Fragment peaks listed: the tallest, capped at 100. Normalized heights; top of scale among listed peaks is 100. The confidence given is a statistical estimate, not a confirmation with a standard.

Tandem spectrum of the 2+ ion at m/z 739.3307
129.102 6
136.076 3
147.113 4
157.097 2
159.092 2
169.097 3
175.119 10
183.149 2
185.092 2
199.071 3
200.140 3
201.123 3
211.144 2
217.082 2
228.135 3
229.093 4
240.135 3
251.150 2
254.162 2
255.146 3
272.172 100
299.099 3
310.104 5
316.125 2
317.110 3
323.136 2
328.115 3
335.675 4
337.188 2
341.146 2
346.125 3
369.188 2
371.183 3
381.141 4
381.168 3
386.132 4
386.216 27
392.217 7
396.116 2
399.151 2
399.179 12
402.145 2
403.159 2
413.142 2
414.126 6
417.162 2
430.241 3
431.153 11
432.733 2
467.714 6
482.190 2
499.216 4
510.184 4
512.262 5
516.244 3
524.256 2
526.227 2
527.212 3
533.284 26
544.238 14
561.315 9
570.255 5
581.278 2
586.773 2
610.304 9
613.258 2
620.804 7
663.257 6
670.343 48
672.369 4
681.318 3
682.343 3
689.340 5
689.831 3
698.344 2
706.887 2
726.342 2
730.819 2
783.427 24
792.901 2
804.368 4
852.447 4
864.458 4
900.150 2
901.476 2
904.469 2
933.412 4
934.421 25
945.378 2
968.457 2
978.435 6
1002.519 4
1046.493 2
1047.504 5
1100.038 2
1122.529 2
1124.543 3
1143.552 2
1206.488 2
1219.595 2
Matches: {"DSNNLC[Trioxidation]LHFNPR": 0.90}
Bonds covered: 9 of 11 | Source protein: Galectin-1 (LGALS1, P48538) | Organism: Cricetulus griseus | Measured neutral mass: 1476.647 Da
Assigned peaks: 175.12 -> y1, 272.17 -> y2, 386.22 -> y3, 533.28 -> y4, 670.34 -> y5, 783.43 -> y6, 392.22 -> y6++, 934.42 -> y7, 467.71 -> y7++, 1047.50 -> y8, 524.26 -> y8++, 581.28 -> y9++, 317.11 -> b3, 431.15 -> b4, 544.24 -> b5, 945.38 -> b8, 1206.49 -> b10, 254.16 -> y2-H2O, 255.15 -> y2-NH3, 369.19 -> y3-NH3, 299.10 -> b3-H2O, 413.14 -> b4-H2O, 414.13 -> b4-NH3, 526.23 -> b5-H2O, 527.21 -> b5-NH3, 403.16 -> a4, 516.24 -> a5, 730.82 -> precursor-NH3++, 200.14 -> NL-CO internal, 228.14 -> NL internal, 229.09 -> NN internal, 251.15 -> LH internal, 316.13 -> SNN internal, 399.18 -> HFN internal, 402.15 -> C[Trioxidation]LH internal, 512.26 -> LHFN internal

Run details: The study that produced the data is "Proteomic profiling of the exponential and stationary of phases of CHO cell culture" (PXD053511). The sample is from Cricetulus griseus. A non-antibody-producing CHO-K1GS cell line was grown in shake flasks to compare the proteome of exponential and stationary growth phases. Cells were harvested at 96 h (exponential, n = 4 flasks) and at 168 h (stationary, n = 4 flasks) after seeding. Conditions of this sample: strain: CHO-K1GS (non-antibody producing); material: cell pellet; medium: CD FortiCHO with 4 mM L-glutamine; treatment: cycloheximide before harvest; dose: 100 µg/ml for 5 min; time: 96 h (exponential phase). Digestion protease: trypsin. Spectra were acquired by HCD fragmentation; the instrument was Orbitrap Eclipse.